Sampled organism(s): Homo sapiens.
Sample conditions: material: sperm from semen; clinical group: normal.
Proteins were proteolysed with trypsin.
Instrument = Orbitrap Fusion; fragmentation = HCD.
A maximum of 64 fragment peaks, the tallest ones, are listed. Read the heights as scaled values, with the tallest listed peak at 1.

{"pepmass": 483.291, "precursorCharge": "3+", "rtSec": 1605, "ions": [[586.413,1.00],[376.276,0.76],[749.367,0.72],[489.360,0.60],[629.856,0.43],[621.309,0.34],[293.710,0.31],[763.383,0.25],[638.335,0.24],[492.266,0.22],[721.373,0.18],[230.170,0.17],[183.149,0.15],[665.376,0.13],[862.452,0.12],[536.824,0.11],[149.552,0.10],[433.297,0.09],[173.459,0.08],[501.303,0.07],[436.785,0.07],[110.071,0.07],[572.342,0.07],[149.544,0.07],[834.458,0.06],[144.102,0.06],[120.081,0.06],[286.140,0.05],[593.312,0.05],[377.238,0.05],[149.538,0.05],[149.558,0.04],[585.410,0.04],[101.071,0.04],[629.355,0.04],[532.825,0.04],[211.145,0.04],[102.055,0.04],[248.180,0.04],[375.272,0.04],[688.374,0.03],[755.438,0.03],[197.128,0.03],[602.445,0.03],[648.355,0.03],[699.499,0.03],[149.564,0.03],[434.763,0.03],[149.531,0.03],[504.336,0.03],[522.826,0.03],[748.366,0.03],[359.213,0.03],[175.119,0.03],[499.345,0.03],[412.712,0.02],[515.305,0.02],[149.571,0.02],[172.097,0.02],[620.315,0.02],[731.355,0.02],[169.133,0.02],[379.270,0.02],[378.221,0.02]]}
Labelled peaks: 376.276: y1+ +K(tmt) | 489.360: y2+ +I | 586.413: y3+ +P | 293.710: y3++ | 699.499: y4+ +L | 377.238: b1+ +(tmt)-F | 492.266: b2+ +D | 621.309: b3+ +E | 749.367: b4+ +Q | 862.452: b5+ +L | 731.355: b4-H2O+ | 593.312: a3+ | 721.373: a4+ | 834.458: a5+ | 183.149: internal LP-CO | 211.145: internal LP | 101.071: imm Q | 102.055: imm E | 120.081: imm F | 230.170: tag ion
Proposed peptide: (tmt)-FDEQLPIK(tmt)
How sure: high, 99%
Monoisotopic mass: 1446.8488 Da
Explained intensity: 64%
Bond coverage: 7 of 7
Taxon: Homo sapiens
Neutral mass: 1446.851 Da